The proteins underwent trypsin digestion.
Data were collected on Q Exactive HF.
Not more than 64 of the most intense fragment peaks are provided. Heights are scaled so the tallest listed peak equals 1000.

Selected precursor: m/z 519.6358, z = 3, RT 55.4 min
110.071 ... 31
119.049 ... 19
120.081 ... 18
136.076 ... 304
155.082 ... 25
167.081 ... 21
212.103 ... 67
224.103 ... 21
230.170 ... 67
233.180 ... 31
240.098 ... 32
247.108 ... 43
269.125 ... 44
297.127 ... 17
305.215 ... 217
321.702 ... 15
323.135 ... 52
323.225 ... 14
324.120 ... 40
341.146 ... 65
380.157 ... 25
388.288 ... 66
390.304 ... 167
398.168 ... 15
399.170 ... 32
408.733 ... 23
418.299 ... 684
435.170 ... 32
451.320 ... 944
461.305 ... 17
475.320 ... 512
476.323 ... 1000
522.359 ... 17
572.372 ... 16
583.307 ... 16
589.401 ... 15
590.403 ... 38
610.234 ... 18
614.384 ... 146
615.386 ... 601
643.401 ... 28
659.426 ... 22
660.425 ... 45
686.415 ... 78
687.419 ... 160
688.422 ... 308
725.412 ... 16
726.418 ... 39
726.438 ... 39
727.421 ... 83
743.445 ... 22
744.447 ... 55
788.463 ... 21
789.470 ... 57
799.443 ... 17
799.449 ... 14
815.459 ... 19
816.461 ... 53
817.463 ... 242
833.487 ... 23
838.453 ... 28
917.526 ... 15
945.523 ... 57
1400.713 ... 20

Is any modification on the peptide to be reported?
Yes, namely a TMTpro tag on the N-terminus and a TMTpro tag on K8.

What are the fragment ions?
y1 (451.320) | y2 (614.384) | b1 (418.299) | b2 (475.320) | b3 (572.372) | b4 (686.415) | b5 (815.459) | y3-NH3 (725.412) | a1 (390.304) | internal GP (155.082) | internal PN (212.103) | internal GPN (269.125) | internal PNE-H2O (323.135) | internal PNE (341.146) | internal GPNE (398.168) | Y immonium (136.076) | cleaved tag (305.215)

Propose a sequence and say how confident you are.
(tmtpro)-LGPNEQYK(tmtpro)
Confidence: near certain, 99%

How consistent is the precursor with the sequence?
The m/z calculates to 519.6358, so the error is 0.0 ppm.

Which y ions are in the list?
y1 and y2.